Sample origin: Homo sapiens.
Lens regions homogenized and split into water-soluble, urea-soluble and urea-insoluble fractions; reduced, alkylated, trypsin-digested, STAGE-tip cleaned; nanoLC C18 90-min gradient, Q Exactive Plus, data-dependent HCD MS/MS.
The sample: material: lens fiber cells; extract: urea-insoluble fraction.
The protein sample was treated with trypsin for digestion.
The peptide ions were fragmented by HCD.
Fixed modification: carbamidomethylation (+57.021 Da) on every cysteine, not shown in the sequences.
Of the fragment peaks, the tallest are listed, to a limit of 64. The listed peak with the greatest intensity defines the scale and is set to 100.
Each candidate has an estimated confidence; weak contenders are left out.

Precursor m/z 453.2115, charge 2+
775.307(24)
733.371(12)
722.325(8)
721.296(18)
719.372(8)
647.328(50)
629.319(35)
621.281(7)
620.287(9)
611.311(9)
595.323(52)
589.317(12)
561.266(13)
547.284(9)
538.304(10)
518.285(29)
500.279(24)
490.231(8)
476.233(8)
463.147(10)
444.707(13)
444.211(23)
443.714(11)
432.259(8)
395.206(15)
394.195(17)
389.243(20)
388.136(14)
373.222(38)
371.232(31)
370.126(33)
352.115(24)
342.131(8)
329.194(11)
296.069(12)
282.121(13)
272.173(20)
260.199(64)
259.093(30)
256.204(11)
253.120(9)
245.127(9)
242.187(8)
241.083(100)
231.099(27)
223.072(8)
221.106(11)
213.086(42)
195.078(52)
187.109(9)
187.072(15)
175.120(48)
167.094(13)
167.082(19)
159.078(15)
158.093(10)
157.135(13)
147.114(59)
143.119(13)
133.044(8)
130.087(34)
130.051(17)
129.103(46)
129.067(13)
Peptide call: EEEEQ(deam)LK
Confidence in the match: likely, 75%
Other contenders: EEEEELK (unlikely, 25%)
The fragments do not clearly separate these candidates.
Precursor neutral mass: 904.408 Da
Matched peaks under the best match: 129.103 is y1-H2O; 130.087 is y1-NH3; 147.114 is y1; 231.099 is a2; 241.083 is b2-H2O; 242.187 is y2-H2O; 259.093 is b2; 260.199 is y2; 370.126 is b3-H2O; 371.232 is y3-H2O; 388.136 is b3; 389.243 is y3; 444.211 is precursor-H2O^2+; 500.279 is y4-H2O; 518.285 is y4; 629.319 is y5-H2O; 647.328 is y5